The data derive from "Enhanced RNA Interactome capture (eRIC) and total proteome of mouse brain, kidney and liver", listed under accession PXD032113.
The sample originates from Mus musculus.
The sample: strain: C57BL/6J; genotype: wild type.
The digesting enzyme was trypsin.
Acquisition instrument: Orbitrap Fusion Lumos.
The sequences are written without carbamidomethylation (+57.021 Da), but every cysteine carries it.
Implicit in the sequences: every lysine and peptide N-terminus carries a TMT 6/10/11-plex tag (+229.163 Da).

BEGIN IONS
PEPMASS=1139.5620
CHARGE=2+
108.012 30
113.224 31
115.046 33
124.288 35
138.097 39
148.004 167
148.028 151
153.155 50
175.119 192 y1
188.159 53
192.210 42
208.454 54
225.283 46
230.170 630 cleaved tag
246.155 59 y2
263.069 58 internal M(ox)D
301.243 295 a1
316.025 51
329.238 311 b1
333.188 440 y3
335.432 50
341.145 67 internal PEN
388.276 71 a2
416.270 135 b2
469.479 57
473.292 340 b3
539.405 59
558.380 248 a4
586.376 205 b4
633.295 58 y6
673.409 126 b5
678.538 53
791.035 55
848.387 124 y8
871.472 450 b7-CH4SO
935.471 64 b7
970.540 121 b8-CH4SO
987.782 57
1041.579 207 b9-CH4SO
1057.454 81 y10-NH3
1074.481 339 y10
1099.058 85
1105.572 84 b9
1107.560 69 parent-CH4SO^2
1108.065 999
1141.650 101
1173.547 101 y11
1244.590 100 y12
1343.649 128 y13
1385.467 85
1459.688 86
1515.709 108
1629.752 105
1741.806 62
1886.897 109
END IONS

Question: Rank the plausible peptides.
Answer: VSGISM(ox)DVAVPENTGQDSAR (99%)

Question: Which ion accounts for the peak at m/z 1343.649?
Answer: The ion at m/z 1343.649 is y13, corresponding to the last 13 residues (VAVPENTGQDSAR), charge 1+.

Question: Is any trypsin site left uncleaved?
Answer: No missed cleavages.

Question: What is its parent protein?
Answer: Basement membrane-specific heparan sulfate proteoglycan core protein (Hspg2, E9PZ16), residues 1102 to 1121.

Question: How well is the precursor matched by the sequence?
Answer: Using the theoretical m/z of 1139.5628, one obtains an error of -0.7 ppm.